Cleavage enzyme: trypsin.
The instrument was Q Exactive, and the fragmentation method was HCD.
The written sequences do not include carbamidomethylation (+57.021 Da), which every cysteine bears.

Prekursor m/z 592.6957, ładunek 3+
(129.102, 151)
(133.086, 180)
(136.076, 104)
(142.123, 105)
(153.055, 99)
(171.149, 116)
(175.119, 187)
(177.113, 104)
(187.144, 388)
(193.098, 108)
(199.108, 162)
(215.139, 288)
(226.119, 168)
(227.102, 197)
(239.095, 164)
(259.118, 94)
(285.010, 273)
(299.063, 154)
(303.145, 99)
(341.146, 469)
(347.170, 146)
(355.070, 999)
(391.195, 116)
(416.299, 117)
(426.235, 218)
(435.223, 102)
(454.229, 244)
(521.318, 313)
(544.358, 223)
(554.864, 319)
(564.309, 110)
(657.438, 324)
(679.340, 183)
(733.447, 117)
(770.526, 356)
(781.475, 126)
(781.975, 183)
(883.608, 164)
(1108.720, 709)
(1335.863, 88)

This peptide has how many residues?
Residues: 15.

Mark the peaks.
175.119 y1; 187.144 a2; 215.139 b2; 341.146 int PEN; 416.299 y3; 454.229 int PENL; 521.318 y13³⁺; 544.358 y4; 554.864 y9²⁺; 657.438 y5; 679.340 int PENLPQ; 770.526 y6; 781.475 y13²⁺; 781.975 y13²⁺ isotope; 883.608 y7; 1108.720 y9

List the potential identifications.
{"ITPENLPQILLQLKR": "confident, 99%"}